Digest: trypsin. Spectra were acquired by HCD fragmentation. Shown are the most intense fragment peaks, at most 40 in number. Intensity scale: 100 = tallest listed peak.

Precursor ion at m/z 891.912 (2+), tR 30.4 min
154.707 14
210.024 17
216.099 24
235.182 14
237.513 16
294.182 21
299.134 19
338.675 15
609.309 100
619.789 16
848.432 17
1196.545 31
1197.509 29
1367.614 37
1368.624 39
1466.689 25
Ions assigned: y2 +FK at 294.18, y5 +PSM at 609.31, y10 at 1196.55, y12 +GN at 1367.61, y13 +V at 1466.69, b2 +QS at 216.10, b3-H2O at 299.13, y12 13C at 1368.62
Possible peptides: {"QSTVGNCNIEQPSMFK": "90%"}
Mods: none
Chemical formula: C74H119N21O26S2
Monoisotopic mass: 1781.8077 Da
Matched intensity: 68%
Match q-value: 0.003
Residues the ladder does not order: Q1-S2, G5-N6, C7-Q11, P12-M14, F15-K16